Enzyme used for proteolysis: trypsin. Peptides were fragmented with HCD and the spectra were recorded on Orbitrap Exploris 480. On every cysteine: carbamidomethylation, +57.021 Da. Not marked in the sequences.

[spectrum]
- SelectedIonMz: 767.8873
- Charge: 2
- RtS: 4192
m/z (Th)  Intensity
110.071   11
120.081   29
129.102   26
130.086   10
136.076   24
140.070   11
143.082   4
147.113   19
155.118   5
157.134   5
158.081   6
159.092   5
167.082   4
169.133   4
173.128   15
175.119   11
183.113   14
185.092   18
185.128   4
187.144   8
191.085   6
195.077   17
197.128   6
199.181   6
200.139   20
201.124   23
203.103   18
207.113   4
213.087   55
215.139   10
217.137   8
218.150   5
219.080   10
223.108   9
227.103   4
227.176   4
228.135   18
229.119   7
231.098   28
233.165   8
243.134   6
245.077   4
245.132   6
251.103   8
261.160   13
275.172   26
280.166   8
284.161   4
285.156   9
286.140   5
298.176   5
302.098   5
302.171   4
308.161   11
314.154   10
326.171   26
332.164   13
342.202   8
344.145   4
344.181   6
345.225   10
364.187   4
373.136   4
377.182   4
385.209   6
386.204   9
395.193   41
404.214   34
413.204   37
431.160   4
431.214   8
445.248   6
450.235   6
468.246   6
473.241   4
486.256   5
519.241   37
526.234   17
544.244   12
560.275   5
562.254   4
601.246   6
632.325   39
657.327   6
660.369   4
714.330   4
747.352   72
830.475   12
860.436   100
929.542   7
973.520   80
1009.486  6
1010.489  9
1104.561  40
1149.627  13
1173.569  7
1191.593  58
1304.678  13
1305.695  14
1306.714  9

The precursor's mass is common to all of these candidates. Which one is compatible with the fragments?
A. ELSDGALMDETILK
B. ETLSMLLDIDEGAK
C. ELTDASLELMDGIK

It's B: ETLSMLLDIDEGAK.

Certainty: confident, 99%
Interpreted peaks:
| m/z | ion |
|---|---|
| 129.102 | y1-H2O |
| 130.086 | y1-NH3 |
| 147.113 | y1 |
| 187.144 | int(TL-CO) |
| 191.085 | int(SM-CO) |
| 197.128 | int(TL-H2O) |
| 199.181 | int(LL-CO) |
| 200.139 | y2-H2O |
| 201.124 | y2-NH3 |
| 203.103 | a2 |
| 213.087 | b2-H2O |
| 215.139 | int(TL) |
| 217.137 | int(ML-CO) |
| 218.150 | y2 |
| 219.080 | int(SM) |
| 227.176 | int(LL) |
| 229.119 | int(LD) |
| 231.098 | b2 |
| 245.077 | int(DE) |
| 245.132 | int(ML) |
| 275.172 | y3 |
| 284.161 | int(TLS-H2O) |
| 302.098 | int(DEG) |
| 302.171 | int(TLS) |
| 314.154 | int(LSM-H2O) |
| 326.171 | b3-H2O |
| 332.164 | int(LSM) |
| 342.202 | int(LLD) |
| 344.145 | int(DID) |
| 344.181 | b3 |
| 373.136 | int(DEGA) |
| 386.204 | y4-H2O |
| 404.214 | y4 |
| 413.204 | b4-H2O |
| 431.214 | b4 |
| 445.248 | int(LSML) |
| 473.241 | int(MLLD) |
| 519.241 | y5 |
| 544.244 | b5-H2O |
| 562.254 | b5 |
| 632.325 | y6 |
| 657.327 | b6-H2O |
| 747.352 | y7 |
| 860.436 | y8 |
| 973.520 | y9 |
| 1104.561 | y10 |
| 1191.593 | y11 |
| 1304.678 | y12 |
Probably mixed in: NIGVGYVGISLDGLR (2+), giving y1 175.119, b2 228.135, b3 285.156, y3 345.225, y6 660.369, y8 830.475, y9 929.542, y11 1149.627